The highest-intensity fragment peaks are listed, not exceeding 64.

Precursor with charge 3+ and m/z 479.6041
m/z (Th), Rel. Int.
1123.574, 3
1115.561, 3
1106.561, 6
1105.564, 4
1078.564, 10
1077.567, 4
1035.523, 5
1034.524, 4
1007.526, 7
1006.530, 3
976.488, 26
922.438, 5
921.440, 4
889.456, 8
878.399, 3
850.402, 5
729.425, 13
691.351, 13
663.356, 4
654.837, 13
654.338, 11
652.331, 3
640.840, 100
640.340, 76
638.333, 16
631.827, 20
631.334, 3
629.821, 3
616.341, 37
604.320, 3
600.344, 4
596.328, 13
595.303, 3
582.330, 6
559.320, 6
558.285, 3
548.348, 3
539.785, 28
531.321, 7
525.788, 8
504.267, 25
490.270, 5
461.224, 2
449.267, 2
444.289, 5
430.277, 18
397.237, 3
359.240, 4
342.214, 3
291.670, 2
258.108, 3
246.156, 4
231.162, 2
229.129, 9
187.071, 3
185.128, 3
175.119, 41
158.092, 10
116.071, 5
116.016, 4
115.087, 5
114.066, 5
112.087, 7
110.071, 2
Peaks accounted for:
  175.119 y1
  246.156 y2
  359.240 y3
  430.277 y4
  559.320 y5
  616.341 y6
  729.425 y7
  889.456 y8
  976.488 y9
  231.162 b1^2+
  548.348 b2
  1007.526 b6
  504.267 b6^2+
  1078.564 b7
  539.785 b7^2+
  596.328 b8^2+
  158.092 y1-NH3
  229.129 y2-NH3
  342.214 y3-NH3
  531.321 b2-NH3
  691.351 b3-NH3
  185.128 int AL
  187.071 int GE
  258.108 int GEA
  112.087 Imm-R-NH3
Peptide: [TMTpro]-RSC[Carbamidomethyl]LGEALAR
Probability correct: 65%
Competing matches: [TMTpro]-RSC[Carbamidomethyl]IGEALAR, probability 35%
Measured neutral mass: 1435.790 Da

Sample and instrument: Species listed for the study: Acyrthosiphon pisum and Mus musculus. The sample: material: tissue membrane protein fraction (pooled TMT mix of six tissues); tmt channels: kidney, heart, brain, liver, brown adipose tissue, white adipose tissue (2 replicates each), tissue mixture; extract: SDC-ACE enriched de-palmitoylated peptides; method: TMTpro labelling, high pH RP fractionation, Orbitrap Exploris 480, HCD; fraction: high pH fraction 04. Proteins were subjected to digestion with trypsin. MS/MS fragmentation: HCD.